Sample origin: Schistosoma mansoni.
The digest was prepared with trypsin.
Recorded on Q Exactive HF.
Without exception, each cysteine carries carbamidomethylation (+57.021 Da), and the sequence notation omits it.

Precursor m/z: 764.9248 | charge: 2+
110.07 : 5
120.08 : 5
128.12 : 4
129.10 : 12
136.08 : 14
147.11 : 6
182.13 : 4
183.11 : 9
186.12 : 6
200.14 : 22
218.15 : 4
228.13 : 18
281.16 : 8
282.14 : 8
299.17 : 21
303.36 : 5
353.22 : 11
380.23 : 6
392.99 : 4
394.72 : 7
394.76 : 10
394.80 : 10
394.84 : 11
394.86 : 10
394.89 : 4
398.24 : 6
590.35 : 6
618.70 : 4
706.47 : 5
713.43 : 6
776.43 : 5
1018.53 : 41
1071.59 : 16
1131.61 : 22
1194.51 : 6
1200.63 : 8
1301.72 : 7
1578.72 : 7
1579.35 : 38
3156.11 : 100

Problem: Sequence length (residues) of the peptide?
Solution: 16 residues.

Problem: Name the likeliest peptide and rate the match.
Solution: QVAVLGGGAWSTAIAK [0.99]

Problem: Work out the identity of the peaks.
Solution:
mz,ion
129.10,y1-H2O
147.11,y1
200.14,a2
218.15,y2
228.13,b2
281.16,b3-H2O
282.14,b3-NH3
299.17,b3
380.23,b4-H2O
398.24,b4
590.35,y6
776.43,y7
1018.53,y11
1131.61,y12
1301.72,y14

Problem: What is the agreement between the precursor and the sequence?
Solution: By calculation the m/z is 764.9277, which means an error of -3.8 ppm.

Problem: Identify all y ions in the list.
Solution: y1, y2, y6, y7, y11, y12 and y14.

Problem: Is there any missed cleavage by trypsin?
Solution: Missed cleavages: none.